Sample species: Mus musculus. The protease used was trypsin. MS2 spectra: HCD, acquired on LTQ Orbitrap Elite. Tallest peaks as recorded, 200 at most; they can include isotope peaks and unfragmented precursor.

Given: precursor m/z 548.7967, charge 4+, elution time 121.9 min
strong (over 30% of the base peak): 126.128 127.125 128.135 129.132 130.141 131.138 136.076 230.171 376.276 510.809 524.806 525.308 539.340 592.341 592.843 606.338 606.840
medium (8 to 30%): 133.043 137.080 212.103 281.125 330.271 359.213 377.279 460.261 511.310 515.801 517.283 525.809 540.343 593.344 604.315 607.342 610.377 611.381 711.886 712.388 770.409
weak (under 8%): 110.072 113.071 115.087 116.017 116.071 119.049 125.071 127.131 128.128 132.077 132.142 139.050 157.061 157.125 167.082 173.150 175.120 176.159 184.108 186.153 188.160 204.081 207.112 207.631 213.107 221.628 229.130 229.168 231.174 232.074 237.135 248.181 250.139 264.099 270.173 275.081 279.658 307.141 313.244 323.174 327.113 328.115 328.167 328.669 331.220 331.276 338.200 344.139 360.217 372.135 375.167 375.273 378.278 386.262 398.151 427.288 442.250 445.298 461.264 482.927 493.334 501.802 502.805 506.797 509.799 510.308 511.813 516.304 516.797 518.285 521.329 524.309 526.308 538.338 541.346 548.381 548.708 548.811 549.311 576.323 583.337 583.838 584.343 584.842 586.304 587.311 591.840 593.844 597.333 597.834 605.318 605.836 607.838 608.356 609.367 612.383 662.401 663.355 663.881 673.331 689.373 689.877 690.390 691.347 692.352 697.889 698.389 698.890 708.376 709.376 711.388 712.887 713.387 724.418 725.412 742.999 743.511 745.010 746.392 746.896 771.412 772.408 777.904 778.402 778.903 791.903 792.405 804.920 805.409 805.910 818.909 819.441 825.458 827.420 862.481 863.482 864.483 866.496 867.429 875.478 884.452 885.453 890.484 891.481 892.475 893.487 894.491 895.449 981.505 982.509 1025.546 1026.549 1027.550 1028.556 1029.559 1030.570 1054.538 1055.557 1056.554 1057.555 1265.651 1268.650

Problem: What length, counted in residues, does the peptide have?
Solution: 13 residues long.

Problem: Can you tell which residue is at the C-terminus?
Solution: K (lysine).

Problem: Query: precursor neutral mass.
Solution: 2191.158 Da. Working: subtract the proton mass 1.00728 from the m/z, then multiply by 4.

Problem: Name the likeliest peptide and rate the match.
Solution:
#1 [+229.1629]-ETGSSK[+229.1629]YPNC[+57.0215]AYK[+229.1629], probability 99%

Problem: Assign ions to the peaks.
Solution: y1 376.276 | y2 539.340 | y2++ 270.173 | y3 610.377 | y4 770.409 | y5 884.452 | y6 981.505 | b1 359.213 | b2 460.261 | b3 517.283 | b4 604.315 | b5 691.347 | b6++ 524.806 | b7++ 606.338 | b9++ 711.886 | b10++ 791.903 | b11++ 827.420 | y2-H2O 521.329 | y5-NH3 867.429 | b2-H2O 442.250 | b4-H2O 586.304 | b5-H2O 673.331 | b6-H2O++ 515.801 | b7-H2O++ 597.333 | b11-NH3++ 818.909 | a1 331.220 | a4 576.323 | a5 663.355 | PN-CO internal 184.108 | C[+57.0215]A-CO internal 204.081 | PN internal 212.103 | C[+57.0215]A internal 232.074 | NC[+57.0215] internal 275.081 | PNC[+57.0215] internal 372.135 | YPN internal 375.167 | SK[+229.1629]-H2O internal 427.288 | SK[+229.1629] internal 445.298 | imm. C(cam) 133.043 | imm. Y 136.076 | cleaved tag 230.171 | reporter 126.128 | reporter 127.125 | reporter 127.131 | reporter 128.128 | reporter 128.135 | reporter 129.132 | reporter 130.141 | reporter 131.138 | reporter iso1 132.142 | imm. Y iso1 137.080 | PN internal iso1 213.107 | cleaved tag iso1 231.174 | b1 iso1 360.217 | y1 iso1 377.279 | b2 iso1 461.264 | b6-H2O++ iso1 516.304 | b3 iso1 518.285 | b6++ iso1 525.308 | b6++ iso2 525.809 | b6++ iso3 526.308 | y2 iso1 540.343 | y2 iso2 541.346 | b4-H2O iso1 587.311 | b7-H2O++ iso1 597.834 | b4 iso1 605.318 | b7++ iso1 606.840 | b7++ iso2 607.342 | b7++ iso3 607.838 | y3 iso1 611.381 | y3 iso2 612.383 | b5 iso1 692.352 | b9++ iso1 712.388 | b9++ iso2 712.887 | b9++ iso3 713.387 | y4 iso1 771.412 | b10++ iso1 792.405 | y5 iso1 885.453 | y6 iso1 982.509

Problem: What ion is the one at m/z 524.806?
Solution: mz=524.806; ion=b6++; description=the first 6 residues (ETGSSK), charge 2+

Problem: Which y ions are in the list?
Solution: y1, y2, y3, y4, y5 and y6.

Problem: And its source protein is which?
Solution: Ribonuclease pancreatic (RNASE1, P61823, Bos taurus), residues 112 to 124.

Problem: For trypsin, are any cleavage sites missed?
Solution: 1 found, after K6.